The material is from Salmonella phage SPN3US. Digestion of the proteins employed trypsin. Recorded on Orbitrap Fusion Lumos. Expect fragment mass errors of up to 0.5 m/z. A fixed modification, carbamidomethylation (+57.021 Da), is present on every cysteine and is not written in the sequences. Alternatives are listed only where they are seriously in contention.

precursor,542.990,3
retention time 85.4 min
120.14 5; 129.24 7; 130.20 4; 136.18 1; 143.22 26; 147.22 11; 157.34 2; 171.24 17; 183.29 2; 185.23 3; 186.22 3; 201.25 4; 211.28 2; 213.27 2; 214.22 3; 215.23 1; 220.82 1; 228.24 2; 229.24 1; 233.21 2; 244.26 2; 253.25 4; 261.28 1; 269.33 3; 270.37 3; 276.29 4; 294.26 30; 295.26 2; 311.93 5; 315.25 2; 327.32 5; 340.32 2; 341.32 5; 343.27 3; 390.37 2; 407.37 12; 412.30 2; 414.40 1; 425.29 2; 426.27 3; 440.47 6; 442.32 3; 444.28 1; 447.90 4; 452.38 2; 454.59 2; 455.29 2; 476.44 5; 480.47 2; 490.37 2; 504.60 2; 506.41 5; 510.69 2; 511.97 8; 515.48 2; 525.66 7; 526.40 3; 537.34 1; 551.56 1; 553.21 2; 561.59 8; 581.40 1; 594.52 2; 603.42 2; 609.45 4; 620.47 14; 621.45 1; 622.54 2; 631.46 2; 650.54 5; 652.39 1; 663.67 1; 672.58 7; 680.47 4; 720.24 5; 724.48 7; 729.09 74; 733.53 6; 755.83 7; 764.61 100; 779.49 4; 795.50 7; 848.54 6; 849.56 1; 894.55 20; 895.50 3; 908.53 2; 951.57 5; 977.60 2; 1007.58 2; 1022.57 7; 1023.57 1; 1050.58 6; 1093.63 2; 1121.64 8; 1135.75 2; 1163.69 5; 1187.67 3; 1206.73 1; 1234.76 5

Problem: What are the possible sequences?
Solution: {"VALRPLEDINVIFK": "near certain"}

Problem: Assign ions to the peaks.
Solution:
| m/z | ion |
|---|---|
| 147.22 | y1 |
| 294.26 | y2 |
| 407.37 | y3 |
| 506.41 | y4 |
| 620.47 | y5 |
| 733.53 | y6 |
| 848.54 | y7 |
| 977.60 | y8 |
| 1187.67 | y10 |
| 594.52 | y10^2 |
| 672.58 | y11^2 |
| 729.09 | y12^2 |
| 764.61 | y13^2 |
| 171.24 | b2 |
| 440.47 | b4 |
| 269.33 | b5^2 |
| 650.54 | b6 |
| 779.49 | b7 |
| 894.55 | b8 |
| 447.90 | b8^2 |
| 1007.58 | b9 |
| 1121.64 | b10 |
| 561.59 | b10^2 |
| 129.24 | y1-H2O |
| 276.29 | y2-H2O |
| 143.22 | a2 |
| 120.14 | imm(F) |
| 621.45 | y5 M+1 |
| 849.56 | y7 M+1 |
| 895.50 | b8 M+1 |

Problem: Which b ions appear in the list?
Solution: b2, b4, b5, b6, b7, b8, b9 and b10.

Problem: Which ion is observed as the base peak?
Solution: At m/z 764.61 the ion is y13^2, which denotes the last 13 residues (ALRPLEDINVIFK), charge 2+.

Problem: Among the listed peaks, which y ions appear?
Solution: y1, y2, y3, y4, y5, y6, y7, y8, y10, y11, y12 and y13.

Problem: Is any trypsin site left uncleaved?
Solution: No.